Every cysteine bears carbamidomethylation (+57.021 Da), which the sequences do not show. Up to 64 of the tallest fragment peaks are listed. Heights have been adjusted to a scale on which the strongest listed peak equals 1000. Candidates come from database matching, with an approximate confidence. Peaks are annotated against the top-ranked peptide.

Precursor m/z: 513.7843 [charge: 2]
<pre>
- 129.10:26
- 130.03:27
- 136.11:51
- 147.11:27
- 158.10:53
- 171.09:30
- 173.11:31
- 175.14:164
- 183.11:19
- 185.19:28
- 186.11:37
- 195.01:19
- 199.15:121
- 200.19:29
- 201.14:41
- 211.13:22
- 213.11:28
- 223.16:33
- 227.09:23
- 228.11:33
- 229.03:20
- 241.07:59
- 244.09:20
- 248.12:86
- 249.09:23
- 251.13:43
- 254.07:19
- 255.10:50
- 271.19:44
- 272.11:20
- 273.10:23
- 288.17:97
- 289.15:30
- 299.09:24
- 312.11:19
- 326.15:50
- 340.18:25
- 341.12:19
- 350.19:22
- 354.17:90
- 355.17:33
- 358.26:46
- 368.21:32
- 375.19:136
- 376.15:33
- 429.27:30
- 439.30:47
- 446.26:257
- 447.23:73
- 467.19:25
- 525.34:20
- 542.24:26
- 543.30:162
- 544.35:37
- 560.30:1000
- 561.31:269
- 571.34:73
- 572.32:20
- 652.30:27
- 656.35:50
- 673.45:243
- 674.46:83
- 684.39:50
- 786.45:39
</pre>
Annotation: 175.14 [y1] | 288.17 [y2] | 375.19 [y3] | 446.26 [y4] | 560.30 [y5] | 673.45 [y6] | 786.45 [y7] | 241.07 [b2] | 354.17 [b3] | 467.19 [b4] | 652.30 [b6] | 158.10 [y1-NH3] | 271.19 [y2-NH3] | 358.26 [y3-NH3] | 429.27 [y4-NH3] | 543.30 [y5-NH3] | 656.35 [y6-NH3] | 223.16 [b2-H2O] | 213.11 [a2] | 326.15 [a3] | 376.15 [y3 13C] | 447.23 [y4 13C] | 544.35 [y5-NH3 13C] | 561.31 [y5 13C] | 674.46 [y6 13C]
Suggested sequence: [-17.0265]-QELINASIR - confident, 99%
Modified residues: cyclisation to pyroglutamate on the N-terminus
Molecular formula: C44H75N13O15
Calculated mass: 1025.5506 Da
Share of listed intensity explained: 71%
Bond coverage: 7 of 8
Measured neutral mass: 1025.554 Da
Order taken from the database: Q1-E2

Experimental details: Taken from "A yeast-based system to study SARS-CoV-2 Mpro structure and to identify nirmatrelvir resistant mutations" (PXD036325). The study covers Saccharomyces cerevisiae and Caenorhabditis elegans. Experimental condition: strain: BY4741 pdr5 deletion; material: whole-cell lysate; medium: SC-Ura with 2% galactose; time: 6 h galactose induction. Which instrument? Orbitrap Fusion Lumos. Fragment masses are of low resolution, good to about 0.5 m/z.